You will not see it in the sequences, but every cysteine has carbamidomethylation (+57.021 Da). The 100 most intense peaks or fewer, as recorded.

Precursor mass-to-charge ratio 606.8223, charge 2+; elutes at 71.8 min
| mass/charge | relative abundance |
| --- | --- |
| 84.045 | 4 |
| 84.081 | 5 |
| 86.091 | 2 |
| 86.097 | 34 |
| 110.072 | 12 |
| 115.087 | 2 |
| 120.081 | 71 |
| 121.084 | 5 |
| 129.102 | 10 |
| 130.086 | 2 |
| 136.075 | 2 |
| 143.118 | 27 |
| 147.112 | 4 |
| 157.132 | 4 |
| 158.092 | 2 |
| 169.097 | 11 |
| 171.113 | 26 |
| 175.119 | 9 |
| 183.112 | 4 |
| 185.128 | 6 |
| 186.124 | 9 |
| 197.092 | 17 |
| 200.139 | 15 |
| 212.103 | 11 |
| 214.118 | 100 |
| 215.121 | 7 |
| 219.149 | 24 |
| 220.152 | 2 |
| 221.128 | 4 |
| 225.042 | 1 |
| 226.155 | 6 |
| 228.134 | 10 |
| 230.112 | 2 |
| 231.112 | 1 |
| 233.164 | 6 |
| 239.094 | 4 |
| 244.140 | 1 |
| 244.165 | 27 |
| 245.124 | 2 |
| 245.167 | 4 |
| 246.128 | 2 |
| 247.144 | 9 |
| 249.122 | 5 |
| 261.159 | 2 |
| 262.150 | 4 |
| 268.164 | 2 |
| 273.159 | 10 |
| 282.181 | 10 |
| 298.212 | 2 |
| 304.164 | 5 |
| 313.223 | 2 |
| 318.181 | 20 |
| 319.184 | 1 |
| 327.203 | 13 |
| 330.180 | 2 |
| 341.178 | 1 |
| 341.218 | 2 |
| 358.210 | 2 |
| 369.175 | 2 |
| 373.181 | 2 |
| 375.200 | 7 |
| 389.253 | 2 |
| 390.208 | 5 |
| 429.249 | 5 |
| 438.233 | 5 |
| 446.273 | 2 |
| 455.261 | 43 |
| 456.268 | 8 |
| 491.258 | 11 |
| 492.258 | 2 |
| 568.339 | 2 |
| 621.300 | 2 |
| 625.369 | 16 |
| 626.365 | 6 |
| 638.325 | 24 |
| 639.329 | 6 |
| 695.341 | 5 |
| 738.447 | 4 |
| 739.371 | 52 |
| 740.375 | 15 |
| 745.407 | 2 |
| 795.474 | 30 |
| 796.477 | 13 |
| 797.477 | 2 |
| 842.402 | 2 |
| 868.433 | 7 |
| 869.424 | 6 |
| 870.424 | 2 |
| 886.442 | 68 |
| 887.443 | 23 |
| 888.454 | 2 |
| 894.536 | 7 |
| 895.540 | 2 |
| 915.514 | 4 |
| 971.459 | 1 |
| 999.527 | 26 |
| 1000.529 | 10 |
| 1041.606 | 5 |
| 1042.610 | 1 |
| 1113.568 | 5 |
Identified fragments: {"175.12": "y1 +R", "262.15": "y2 +S", "390.21": "y3 +Q", "491.26": "y4 +T", "638.33": "y5 +F", "739.37": "y6 +T", "886.44": "y7 +F", "999.53": "y8 +I", "1113.57": "y9 +N", "214.12": "b2 +VN", "327.20": "b3 +I", "158.09": "y1-NH3", "244.14": "y2-H2O", "245.12": "y2-NH3", "373.18": "y3-NH3", "621.30": "y5-NH3", "868.43": "y7-H2O", "869.42": "y7-NH3", "197.09": "b2-NH3", "186.12": "a2", "200.14": "int(NI-CO)", "212.10": "int(TQ-H2O)", "221.13": "int(FT-CO)", "228.13": "int(NI)", "230.11": "int(TQ)", "231.11": "int(FT-H2O)", "233.16": "int(IF-CO)", "249.12": "int(FT)", "261.16": "int(IF)", "375.20": "int(NIF)", "84.05": "immonium Q-NH3", "86.10": "immonium L/I", "120.08": "immonium F", "121.08": "immonium F M+1", "215.12": "b2 M+1", "492.26": "y4 M+1", "639.33": "y5 M+1", "740.38": "y6 M+1", "870.42": "y7-NH3 M+1", "887.44": "y7 M+1", "1000.53": "y8 M+1"}
Best candidate: VNIFTFTQSR
P(correct): 99%
Molecular formula: C55H85N15O16; Theoretical neutral mass: 1211.6299 Da; Cleavages seen: 9 of 9; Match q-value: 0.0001; Measured neutral mass: 1211.630 Da; Residues the ladder does not order: none
Probable co-eluting peptide: AVFVGIGLPNPK (2+, m/z 606.36): y1 147.11, b2 171.11, y2 244.17, b3 318.18, y3 358.21, y4 455.26, y6 625.37, y7 738.45, y8 795.47, y9 894.54, y10 1041.61

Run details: Sample organism: Dreissena polymorpha. Peptides were generated by digestion with trypsin. Measured on Q Exactive HF.